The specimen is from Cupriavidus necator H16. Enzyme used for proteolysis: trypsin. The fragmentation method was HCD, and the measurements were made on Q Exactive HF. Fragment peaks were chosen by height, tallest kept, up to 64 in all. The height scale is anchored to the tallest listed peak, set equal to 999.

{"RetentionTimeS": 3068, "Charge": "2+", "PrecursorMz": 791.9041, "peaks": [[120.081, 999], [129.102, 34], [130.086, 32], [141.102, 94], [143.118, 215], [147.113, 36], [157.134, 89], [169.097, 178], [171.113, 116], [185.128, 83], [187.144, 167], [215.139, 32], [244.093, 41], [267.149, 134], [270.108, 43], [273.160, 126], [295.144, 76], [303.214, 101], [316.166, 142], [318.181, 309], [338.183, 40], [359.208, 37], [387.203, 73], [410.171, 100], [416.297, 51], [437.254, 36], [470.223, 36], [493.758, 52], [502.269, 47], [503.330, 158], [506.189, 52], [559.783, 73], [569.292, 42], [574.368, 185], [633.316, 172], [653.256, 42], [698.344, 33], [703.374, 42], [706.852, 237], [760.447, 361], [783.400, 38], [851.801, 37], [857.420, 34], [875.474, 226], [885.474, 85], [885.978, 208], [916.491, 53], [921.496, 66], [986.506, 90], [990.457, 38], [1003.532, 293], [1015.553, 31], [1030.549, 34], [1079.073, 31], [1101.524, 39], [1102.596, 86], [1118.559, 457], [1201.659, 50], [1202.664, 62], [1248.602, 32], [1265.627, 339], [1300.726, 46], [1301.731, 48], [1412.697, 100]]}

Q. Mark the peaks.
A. y1 +K = 147.113; y2 +R = 303.214; y3 +L = 416.297; y4 +S = 503.330; y5 +A = 574.368; y6 +W = 760.447; y7 +D = 875.474; y8 +Q = 1003.532; y8²⁺ = 502.269; y9 +D = 1118.559; y9²⁺ = 559.783; y10 +F = 1265.627; y10²⁺ = 633.316; y11 +F = 1412.697; y11²⁺ = 706.852; b2 +GL = 171.113; b3 +F = 318.181; y1-H2O = 129.102; y1-NH3 = 130.086; y8-NH3 = 986.506; y8-NH3²⁺ = 493.758; y9-NH3 = 1101.524; y10-NH3 = 1248.602; y11-NH3²⁺ = 698.344; a2 = 143.118; internal-DQ = 244.093; internal-FF-CO = 267.149; internal-FF = 295.144; internal-FFD = 410.171; internal-FDQD = 506.189; immonium F = 120.081

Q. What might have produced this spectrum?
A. GLFFDQDWASLRK
ID confidence: 0.99
Competing matches: none

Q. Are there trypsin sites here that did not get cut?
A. 1 (after R12).

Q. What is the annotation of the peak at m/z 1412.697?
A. The ion y11 gives the peak at m/z 1412.697; it corresponds to the last 11 residues (FFDQDWASLRK), charge 1+.

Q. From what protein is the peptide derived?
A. Ribulose bisphosphate carboxylase large chain, chromosomal (cbbL1, Q0K1E0), residues 363 to 375; it is shared, with other genes numbering 1.